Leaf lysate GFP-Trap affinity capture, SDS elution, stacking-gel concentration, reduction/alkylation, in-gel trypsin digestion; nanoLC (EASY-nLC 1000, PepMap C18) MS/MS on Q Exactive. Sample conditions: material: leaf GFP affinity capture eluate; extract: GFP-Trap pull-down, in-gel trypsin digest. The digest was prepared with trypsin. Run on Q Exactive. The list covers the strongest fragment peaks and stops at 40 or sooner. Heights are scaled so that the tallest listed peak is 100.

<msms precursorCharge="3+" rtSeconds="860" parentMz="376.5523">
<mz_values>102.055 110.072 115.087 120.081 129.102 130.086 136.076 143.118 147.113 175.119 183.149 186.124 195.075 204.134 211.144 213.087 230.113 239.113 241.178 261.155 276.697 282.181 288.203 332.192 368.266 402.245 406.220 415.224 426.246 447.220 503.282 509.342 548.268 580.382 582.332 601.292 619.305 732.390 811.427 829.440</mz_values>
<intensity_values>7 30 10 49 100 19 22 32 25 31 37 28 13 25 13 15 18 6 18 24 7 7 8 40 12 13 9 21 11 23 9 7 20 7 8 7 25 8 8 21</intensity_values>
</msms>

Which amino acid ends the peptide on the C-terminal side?
That is lysine (K).

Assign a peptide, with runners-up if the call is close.
LGKPIATDAGGK
How sure: 0.99

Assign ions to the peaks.
129.102: y1-H2O | 130.086: y1-NH3 | 143.118: a2 | 147.113: y1 | 183.149: internal PI-CO | 186.124: y2-H2O | 204.134: y2 | 211.144: internal PI | 261.155: y3 | 282.181: b3-NH3 | 332.192: y4 | 406.220: y9-H2O++ | 415.224: y9++ | 447.220: y5 | 509.342: b5 | 548.268: y6 | 580.382: b6 | 601.292: y7-H2O | 619.305: y7 | 732.390: y8 | 811.427: y9-H2O | 829.440: y9

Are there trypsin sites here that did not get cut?
Missed cleavages: none.

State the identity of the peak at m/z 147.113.
m/z 147.113, ion y1, the last residue (K), charge 1+.

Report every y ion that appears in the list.
y1, y2, y3, y4, y5, y6, y7, y8 and y9.

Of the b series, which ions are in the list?
b5 and b6.